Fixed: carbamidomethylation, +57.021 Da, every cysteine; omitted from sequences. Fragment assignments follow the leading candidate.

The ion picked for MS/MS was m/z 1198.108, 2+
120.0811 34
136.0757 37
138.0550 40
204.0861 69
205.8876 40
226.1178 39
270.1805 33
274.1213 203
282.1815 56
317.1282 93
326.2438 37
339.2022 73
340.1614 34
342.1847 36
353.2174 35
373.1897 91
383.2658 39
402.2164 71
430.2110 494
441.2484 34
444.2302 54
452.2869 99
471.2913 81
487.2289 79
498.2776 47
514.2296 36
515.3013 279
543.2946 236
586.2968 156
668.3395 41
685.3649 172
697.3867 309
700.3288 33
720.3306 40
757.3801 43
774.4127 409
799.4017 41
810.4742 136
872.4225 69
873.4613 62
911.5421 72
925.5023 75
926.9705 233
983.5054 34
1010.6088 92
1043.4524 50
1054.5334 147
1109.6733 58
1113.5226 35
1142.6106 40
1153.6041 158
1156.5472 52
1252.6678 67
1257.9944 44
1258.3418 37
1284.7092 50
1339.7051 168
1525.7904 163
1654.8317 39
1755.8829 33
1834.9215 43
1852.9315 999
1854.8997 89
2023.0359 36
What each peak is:
m/z 226.1178: int GPA
m/z 270.1805: int VGI
m/z 274.1213: b2
m/z 317.1282: int CVG
m/z 373.1897: b3
m/z 402.2164: a4
m/z 430.2110: b4
m/z 471.2913: y5
m/z 514.2296: int PTEW
m/z 515.3013: a5
m/z 543.2946: b5
m/z 697.3867: y7
m/z 700.3288: int PTEWSV
m/z 810.4742: y8
m/z 925.5023: y9
m/z 926.9705: y17 2+
m/z 983.5054: y18 2+
m/z 1054.5334: y10
m/z 1153.6041: y11
m/z 1252.6678: y12
m/z 1339.7051: y13
m/z 1525.7904: y14
m/z 1654.8317: y15
m/z 1755.8829: y16
m/z 1834.9215: y17-H2O
m/z 1852.9315: y17
m/z 2023.0359: y19
Putative peptide: LCVGIPTEWSVVEDLPEGPAVK, probability 0.99
Elemental formula: C108H171N25O34S
Calculated monoisotopic mass: 2394.2141 Da
Bond coverage: 15 of 21
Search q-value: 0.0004
Termini: one end was not made by the enzyme

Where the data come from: Recorded for this sample: material: tempeh; extract: SDS lysate, S-Trap tryptic peptides. Proteins were proteolysed with trypsin. Mass spectrometer: Orbitrap Exploris 480. Fragmentation method: HCD.